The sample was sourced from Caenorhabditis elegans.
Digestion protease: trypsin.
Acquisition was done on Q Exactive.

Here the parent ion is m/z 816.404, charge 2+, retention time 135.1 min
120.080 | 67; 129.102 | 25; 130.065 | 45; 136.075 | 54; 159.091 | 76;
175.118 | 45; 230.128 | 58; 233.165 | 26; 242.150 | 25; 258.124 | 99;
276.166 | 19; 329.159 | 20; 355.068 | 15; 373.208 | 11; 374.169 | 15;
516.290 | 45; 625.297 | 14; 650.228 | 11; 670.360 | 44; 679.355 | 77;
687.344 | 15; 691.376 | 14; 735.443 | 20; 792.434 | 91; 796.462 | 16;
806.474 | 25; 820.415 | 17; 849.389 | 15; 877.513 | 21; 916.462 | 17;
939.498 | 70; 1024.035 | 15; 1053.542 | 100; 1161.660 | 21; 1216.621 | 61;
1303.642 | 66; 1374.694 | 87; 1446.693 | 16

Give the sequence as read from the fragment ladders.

Neutral precursor mass: 1630.793 Da, from m/z 816.404 at charge 2+.

The y ions, taken from the C-terminus, build up from water plus a proton (19.018):
y1 175.118: +156.100 = R
y ion 516.290: +341.172 = a gap of unknown composition
y ion 679.355: +163.065 = Y
y ion 792.434: +113.079 = L/I
y ion 939.498: +147.064 = F
y ion 1053.542: +114.044 = N
y ion 1216.621: +163.079 = Y
y ion 1303.642: +87.021 = S
y ion 1374.694: +71.052 = A
What is left from the last y ion to MH+: 257.11 = tentatively A + W, or E + Q, order unknown

Reading the b ions from the N-terminus, with a proton (1.007) as the start:
b2 258.124: +257.117 = tentatively A + W, or E + Q, order unknown
b3 329.159: +71.035 = A

Result: {257.117}ASYNFLY{341.172}R, incomplete where a mass is shown. I and L are not distinguished.

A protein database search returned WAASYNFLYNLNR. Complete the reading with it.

WA accounts for the 257.117 gap (calc. 257.116).
NLN accounts for the 341.172 gap (calc. 341.170).
The whole peptide comes to 1630.789 Da, against 1630.793 measured.

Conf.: 0.99
Fragment matches: 175.118 (y1 +R); 516.290 (y4 +NLN); 679.355 (y5 +Y); 792.434 (y6 +L); 939.498 (y7 +F); 1053.542 (y8 +N); 1216.621 (y9 +Y); 1303.642 (y10 +S); 1374.694 (y11 +A); 258.124 (b2 +WA); 329.159 (b3 +A); 230.128 (a2); 120.080 (immonium F); 136.075 (immonium Y); 159.091 (immonium W)